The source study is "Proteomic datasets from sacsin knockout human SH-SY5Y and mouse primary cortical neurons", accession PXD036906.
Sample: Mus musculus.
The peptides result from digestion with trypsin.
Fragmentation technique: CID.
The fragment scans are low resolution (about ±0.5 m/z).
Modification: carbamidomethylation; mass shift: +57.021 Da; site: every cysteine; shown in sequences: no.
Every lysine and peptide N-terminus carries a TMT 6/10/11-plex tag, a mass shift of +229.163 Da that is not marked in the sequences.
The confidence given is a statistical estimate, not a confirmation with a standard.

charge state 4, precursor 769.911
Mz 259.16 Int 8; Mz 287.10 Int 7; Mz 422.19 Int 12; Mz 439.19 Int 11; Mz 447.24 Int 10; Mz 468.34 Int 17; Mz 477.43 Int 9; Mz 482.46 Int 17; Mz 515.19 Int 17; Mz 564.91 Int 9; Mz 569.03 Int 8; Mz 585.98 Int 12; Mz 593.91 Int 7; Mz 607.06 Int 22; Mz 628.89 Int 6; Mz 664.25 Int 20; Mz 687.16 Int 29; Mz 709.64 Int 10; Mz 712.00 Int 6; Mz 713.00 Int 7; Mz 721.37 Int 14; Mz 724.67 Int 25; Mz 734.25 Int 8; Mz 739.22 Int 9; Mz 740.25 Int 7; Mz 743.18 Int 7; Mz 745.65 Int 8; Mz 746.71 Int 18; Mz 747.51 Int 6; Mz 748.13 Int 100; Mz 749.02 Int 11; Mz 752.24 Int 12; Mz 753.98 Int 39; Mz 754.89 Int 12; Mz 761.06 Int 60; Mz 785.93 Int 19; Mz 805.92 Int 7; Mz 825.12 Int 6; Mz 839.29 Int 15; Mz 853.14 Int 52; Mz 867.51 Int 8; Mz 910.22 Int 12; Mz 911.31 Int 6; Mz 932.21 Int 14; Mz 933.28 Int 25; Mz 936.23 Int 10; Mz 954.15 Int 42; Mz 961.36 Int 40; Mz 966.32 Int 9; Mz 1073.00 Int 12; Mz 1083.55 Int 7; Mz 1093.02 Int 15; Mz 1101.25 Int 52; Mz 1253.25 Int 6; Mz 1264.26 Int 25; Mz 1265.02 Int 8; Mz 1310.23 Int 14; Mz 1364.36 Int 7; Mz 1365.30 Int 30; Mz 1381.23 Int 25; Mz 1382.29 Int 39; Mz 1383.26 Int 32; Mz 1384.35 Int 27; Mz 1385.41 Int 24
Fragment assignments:
839.29: y_8
1073.00: y_20++
564.91: b_9++
628.89: b_10++
745.65: y_14-H2O++
825.12: b_14-H2O++
932.21: b_16-H2O++ or b_7
Top candidate: TGTVTQDPVQANQPLTQQTPNPGVSLR [about even]